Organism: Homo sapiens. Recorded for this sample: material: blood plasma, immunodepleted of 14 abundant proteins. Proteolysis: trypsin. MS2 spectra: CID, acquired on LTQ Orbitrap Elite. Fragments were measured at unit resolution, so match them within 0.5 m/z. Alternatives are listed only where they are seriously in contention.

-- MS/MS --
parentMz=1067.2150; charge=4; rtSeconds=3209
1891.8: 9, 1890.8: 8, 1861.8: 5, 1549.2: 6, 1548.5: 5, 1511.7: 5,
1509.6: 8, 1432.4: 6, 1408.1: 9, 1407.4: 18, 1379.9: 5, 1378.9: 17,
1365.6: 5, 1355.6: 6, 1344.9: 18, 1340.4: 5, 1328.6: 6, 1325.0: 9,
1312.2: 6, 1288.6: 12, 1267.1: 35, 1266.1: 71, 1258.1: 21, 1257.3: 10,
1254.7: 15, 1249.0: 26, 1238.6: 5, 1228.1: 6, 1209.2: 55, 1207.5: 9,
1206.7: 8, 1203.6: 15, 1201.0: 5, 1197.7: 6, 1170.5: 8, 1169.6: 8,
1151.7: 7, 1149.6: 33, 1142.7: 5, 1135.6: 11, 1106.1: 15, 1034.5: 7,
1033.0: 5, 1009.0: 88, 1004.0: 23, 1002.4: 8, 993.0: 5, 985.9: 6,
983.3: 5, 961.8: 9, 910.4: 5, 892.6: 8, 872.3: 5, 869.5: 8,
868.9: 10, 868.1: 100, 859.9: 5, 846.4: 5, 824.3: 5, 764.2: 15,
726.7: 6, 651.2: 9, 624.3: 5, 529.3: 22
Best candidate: FSPATHPSEGLEENYC[Carbamidomethyl]RNPDNDPQGPWC[Carbamidomethyl]YTTDPEKR selected as M+1, high, 85%
Modifications: carbamidomethylation on C16 and carbamidomethylation on C28
Theoretical neutral mass: 4263.8287 Da
Matched intensity: 36%
Source protein: Plasminogen (PLG, P00747)
Location: 137-172
Precursor neutral mass: 4264.831 Da (M+1 peak)
Stretches of unproven order: F1-P3, H6-E13, N14-Y15, N18-D22, P23-Q24, C28-Y29, T30-D32, P33-R36
Fragment annotation: 529.3 is y4, 846.4 is y7, 1169.6 is y9, 1355.6 is y10, 1509.6 is y12, 868.1 is y14²⁺, 764.2 is y19³⁺, 869.5 is y21³⁺, 961.8 is y23³⁺, 1254.7 is y31³⁺, 1288.6 is y32³⁺, 1312.2 is y33³⁺, 910.4 is b16²⁺, 1266.1 is b22²⁺, 1378.9 is b24²⁺, 1407.4 is b25²⁺, 1142.7 is b20-H2O²⁺